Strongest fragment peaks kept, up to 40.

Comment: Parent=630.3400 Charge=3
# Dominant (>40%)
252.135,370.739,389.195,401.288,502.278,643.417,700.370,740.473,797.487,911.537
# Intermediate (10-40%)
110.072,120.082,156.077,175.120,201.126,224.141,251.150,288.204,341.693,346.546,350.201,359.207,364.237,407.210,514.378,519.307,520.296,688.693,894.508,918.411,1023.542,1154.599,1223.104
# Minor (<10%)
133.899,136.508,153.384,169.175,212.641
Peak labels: 175.120: y1 +R | 288.204: y2 +L | 401.288: y3 +I | 514.378: y4 +L | 643.417: y5 +E | 740.473: y6 +P | 370.739: y6²⁺ | 797.487: y7 +G | 911.537: y8 +N | 407.210: b3 +(+42.01)-NLH | 520.296: b4 +I | 894.508: y8-NH3 | 1023.542: y9-NH3 | 1154.599: y10-NH3 | 252.135: b2-H2O | 389.195: b3-H2O | 502.278: b4-H2O | 700.370: b6-H2O | 251.150: internal LH | 364.237: internal LHI | 110.072: immonium H
Candidate: (+42.01)-NLHIPTMENGPELILR (confidence 99%)
Elemental formula: C83H137N23O25S; Calculated mass: 1887.9877 Da; Error: +5.6 ppm; Share of listed intensity explained: 79%; Cleavages seen: 10 of 15; From protein: Branched-chain-amino-acid aminotransferase, mitochondrial (BCAT2, O15382); Protein's organism: Homo sapiens; Measured neutral mass: 1887.998 Da; Stretches of unproven order: N1-H3, P5-E8

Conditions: Sampled organism(s): Homo sapiens. Digest: trypsin. Fragmentation: HCD.